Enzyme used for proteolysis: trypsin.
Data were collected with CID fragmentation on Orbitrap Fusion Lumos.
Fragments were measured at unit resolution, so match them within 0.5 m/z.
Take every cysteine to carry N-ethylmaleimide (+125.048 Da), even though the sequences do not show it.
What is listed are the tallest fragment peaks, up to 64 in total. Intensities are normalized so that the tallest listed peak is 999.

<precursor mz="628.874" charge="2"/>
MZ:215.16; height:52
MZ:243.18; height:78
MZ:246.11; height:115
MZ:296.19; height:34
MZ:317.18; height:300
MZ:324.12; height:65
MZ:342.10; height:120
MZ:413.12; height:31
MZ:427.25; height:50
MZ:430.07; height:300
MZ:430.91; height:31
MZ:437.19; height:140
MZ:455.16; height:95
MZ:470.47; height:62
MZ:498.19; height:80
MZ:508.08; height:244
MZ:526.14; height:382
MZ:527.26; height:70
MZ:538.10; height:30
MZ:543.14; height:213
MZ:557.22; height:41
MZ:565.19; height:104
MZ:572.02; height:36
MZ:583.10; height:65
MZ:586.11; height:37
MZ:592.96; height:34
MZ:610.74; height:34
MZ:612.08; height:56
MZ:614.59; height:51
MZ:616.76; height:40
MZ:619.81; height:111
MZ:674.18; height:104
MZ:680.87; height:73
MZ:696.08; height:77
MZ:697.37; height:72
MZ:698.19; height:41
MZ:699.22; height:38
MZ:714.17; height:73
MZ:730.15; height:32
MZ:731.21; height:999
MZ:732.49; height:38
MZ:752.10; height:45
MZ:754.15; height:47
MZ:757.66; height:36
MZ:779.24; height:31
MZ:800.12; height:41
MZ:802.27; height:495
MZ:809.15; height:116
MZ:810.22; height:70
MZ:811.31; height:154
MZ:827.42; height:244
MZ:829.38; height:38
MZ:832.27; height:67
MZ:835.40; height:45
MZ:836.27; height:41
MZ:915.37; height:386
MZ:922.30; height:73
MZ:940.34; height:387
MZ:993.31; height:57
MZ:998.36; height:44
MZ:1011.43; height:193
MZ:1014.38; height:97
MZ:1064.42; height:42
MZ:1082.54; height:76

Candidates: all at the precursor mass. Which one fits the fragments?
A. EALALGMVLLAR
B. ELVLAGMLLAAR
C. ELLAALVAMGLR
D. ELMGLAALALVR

B, that is, ELVLAGMLLAAR. A count of matched b and y ions gives 5 for A, 20 for B, 7 for C and 5 for D.

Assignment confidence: secure, 99%
Assigned peaks: 731.21 [y7]; 802.27 [y8]; 940.34 [b9]; 915.37 [y9]; 526.14 [b5]; 317.18 [y3]; 430.07 [y4]; 508.08 [b5-18]; 827.42 [b8]; 543.14 [y5]; 1011.43 [b10]; 437.19 [b4-18]; 342.10 [b3]; 809.15 [b8-18]; 246.11 [y2]; 619.81 [precursor-18^2+]; 674.18 [y6]; 565.19 [b6-18]; 1014.38 [y10]; 455.16 [b4]; 498.19 [a5]; 696.08 [b7-18]; 1082.54 [b11]; 922.30 [b9-18]; 527.26 [b5 M+1]; 810.22 [b8-18 M+1]; 324.12 [b3-18]; 583.10 [b6]; 993.31 [b10-18]; 427.25 [a4]; 1064.42 [b11-18]; 430.91 [y4 M+1]; 413.12 [y4-17]